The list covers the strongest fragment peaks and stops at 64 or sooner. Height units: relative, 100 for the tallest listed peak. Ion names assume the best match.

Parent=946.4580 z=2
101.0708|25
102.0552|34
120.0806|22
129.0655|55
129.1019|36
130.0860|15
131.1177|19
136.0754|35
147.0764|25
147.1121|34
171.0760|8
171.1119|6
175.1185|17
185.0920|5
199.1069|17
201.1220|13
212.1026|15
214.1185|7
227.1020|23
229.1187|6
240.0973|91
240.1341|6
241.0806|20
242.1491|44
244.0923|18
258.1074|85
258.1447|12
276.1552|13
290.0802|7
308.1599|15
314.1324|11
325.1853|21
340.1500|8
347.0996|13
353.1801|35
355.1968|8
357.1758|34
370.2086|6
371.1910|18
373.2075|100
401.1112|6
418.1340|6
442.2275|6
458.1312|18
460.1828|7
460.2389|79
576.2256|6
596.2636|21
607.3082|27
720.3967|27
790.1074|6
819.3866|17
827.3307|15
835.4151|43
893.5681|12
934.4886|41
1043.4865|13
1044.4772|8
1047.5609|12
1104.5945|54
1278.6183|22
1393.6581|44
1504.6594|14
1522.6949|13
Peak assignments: y1 (147.1121); y2 (276.1552); y3 (373.2075); y4 (460.2389); y5 (607.3082); y6 (720.3967); y7 (835.4151); y8 (934.4886); y9 (1047.5609); y10 (1104.5945); y1-H2O (129.1019); y1-NH3 (130.0860); y2-H2O (258.1447); y3-H2O (355.1968); y4-H2O (442.2275); b7-H2O (827.3307); SPE internal (314.1324); LQD internal (357.1758); QLQ internal (370.2086); Q immonium (101.0708); E immonium (102.0552); F immonium (120.0806)
Likeliest peptide: [Carbamyl]-EQLQDMGLVDLFSPEK
Conf.: 0.99
Also possible: none in contention
Formula: C82H130N20O29S | Monoisotopic mass: 1890.9033 Da | Error: -1.0 ppm | Bond coverage: 10 of 15 | From protein: Antithrombin-III (SERPINC1, P01008) | Neutral mass: 1890.901 Da

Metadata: Derived from Homo sapiens. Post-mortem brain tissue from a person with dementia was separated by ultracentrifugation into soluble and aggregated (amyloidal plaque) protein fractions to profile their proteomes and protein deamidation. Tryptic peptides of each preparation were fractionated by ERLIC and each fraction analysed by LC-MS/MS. Protein digestion was performed with trypsin. Fragmentation mode: HCD.